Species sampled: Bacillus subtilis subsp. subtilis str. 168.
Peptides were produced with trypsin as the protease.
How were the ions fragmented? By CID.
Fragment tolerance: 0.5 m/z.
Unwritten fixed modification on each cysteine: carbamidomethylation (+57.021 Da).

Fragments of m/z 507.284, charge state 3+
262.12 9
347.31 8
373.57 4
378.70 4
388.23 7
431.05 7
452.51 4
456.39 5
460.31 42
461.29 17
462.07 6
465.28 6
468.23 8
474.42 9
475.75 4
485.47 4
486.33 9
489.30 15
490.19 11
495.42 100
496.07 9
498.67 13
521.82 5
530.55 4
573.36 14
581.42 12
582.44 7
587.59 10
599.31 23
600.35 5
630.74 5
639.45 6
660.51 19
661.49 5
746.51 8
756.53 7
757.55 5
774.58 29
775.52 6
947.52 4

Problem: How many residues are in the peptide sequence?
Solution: It has 13 residues.

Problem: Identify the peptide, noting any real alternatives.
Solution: ELDQLFNSILSLK, 0.99

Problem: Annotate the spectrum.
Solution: y3+ +SLK at 347.31 | y4+ +L at 460.31 | y5+ +I at 573.36 | y6+ +S at 660.51 | y7+ +N at 774.58 | y11++ at 639.45 | b4+ at 486.33 | b5+ +L at 599.31 | b6+ +F at 746.51 | b7++ +N at 431.05 | b8+ +S at 947.52 | b8++ at 474.42 | b10++ +IL at 587.59 | y7-H2O+ at 756.53 | b4-H2O+ at 468.23 | b5-H2O+ at 581.42 | b8-H2O++ at 465.28 | b9-H2O++ at 521.82 | b5+ isotope at 600.35 | y6+ isotope at 661.49 | y7+ isotope at 775.52

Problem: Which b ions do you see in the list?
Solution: b4, b5, b6, b7, b8 and b10.